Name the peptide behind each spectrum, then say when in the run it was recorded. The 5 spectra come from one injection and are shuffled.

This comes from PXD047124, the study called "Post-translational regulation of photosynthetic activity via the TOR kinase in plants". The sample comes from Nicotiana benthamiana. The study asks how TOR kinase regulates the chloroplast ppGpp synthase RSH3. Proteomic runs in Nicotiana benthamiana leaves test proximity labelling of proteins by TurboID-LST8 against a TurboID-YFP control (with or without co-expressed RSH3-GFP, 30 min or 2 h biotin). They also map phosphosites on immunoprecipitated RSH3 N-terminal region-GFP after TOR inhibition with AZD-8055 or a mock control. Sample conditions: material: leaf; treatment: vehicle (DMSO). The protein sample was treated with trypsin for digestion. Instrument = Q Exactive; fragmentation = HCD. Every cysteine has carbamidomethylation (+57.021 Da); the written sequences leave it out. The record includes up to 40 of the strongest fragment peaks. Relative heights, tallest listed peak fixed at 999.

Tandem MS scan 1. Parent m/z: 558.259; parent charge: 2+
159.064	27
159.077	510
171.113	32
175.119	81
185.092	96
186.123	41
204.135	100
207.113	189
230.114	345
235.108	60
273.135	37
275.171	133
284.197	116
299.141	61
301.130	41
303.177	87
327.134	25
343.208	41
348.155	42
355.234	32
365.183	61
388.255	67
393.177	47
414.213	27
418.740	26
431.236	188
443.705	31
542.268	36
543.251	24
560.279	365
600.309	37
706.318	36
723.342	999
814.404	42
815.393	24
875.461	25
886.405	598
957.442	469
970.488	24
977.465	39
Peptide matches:
#1 SAAYYQ[Deamidated]QGAR, confident, 98%
Identified fragments:
159.077,b2
175.119,y1
207.113,internal-AY-CO
230.114,b3
235.108,internal-AY
299.141,internal-YY-CO
303.177,y3
327.134,internal-YY
365.183,a4
393.177,b4
414.213,y4-NH3
431.236,y4
443.705,y7^2+
543.251,y5-NH3
560.279,y5
706.318,y6-NH3
723.342,y6
886.405,y7
957.442,y8
Elution time: 12.2 minutes

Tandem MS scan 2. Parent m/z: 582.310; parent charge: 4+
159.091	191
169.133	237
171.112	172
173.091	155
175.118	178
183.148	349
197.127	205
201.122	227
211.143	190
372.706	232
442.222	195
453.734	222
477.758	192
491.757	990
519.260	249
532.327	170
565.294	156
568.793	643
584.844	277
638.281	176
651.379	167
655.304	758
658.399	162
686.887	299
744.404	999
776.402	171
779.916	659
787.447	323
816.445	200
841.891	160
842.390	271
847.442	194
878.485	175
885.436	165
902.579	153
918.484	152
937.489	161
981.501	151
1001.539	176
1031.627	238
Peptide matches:
#1 PLNQSDIADGFHEYIRPLLK, confident, 99%
Identified fragments:
183.148,a2
211.143,b2
584.844,y9^2+
638.281,b6-NH3
655.304,b6
686.887,y11^2+
744.404,y12^2+
779.916,y13^2+
841.891,b15-H2O^2+
842.390,b15-NH3^2+
902.579,y7
937.489,y16^2+
1001.539,y17^2+
1031.627,y8
Elution time: 38.6 minutes

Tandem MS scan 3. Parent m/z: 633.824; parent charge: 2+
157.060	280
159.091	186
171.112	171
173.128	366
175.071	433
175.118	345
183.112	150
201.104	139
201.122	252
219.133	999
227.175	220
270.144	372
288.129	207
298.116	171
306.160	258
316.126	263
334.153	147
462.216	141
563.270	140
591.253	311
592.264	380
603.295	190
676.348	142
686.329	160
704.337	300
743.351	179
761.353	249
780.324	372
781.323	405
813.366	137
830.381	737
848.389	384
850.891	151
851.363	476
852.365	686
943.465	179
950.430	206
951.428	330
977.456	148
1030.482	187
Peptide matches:
#1 TPMGGFLGSLSSL, confident, 99%
Identified fragments:
171.112,a2
201.122,y2-H2O
219.133,y2
306.160,y3
591.253,b6
686.329,b7-H2O
704.337,b7
743.351,b8-H2O
761.353,b8
830.381,b9-H2O
848.389,b9
943.465,b10-H2O
1030.482,b11-H2O
Elution time: 50.6 minutes

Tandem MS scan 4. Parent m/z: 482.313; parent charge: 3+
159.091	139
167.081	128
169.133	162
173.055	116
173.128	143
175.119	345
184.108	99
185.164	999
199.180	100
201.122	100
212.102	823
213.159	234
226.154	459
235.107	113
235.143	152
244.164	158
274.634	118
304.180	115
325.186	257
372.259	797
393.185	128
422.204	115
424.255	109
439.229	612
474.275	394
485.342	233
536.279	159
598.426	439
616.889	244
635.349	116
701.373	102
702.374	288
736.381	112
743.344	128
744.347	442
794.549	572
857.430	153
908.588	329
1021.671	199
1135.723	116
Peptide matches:
#1 VLPNINPVLLPKK, confident, 98%
Identified fragments:
184.108,internal-PN-CO
185.164,a2
212.102,internal-PN
213.159,b2
226.154,internal-PK
325.186,internal-LPN
372.259,y3
424.255,b4
439.229,internal-PNIN
485.342,y4
536.279,internal-PNINP
598.426,y5
616.889,y11^2+
635.349,internal-PNINPV
794.549,y7
908.588,y8
1021.671,y9
1135.723,y10
Elution time: 28.3 minutes

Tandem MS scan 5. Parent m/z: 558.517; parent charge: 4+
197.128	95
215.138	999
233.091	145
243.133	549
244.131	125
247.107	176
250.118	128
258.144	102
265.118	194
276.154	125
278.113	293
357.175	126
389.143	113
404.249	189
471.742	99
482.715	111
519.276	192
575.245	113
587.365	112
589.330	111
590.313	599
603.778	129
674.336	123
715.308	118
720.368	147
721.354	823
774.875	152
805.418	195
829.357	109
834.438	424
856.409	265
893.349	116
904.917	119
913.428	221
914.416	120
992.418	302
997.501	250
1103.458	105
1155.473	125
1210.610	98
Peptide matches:
#1 LEYNYNSHNVYIMADKQ[Deamidated]K, confident, 99%
Identified fragments:
215.138,a2
243.133,b2
244.131,internal-DK
250.118,internal-YN-CO
258.144,y2-H2O
276.154,y2
278.113,internal-YN
404.249,y3
519.276,y4
590.313,y5
674.336,y11^2+
721.354,y6
774.875,y13^2+
834.438,y7
856.409,y14^2+
904.917,y15-NH3^2+
913.428,y15^2+
997.501,y8
1210.610,y10
Elution time: 22.6 minutes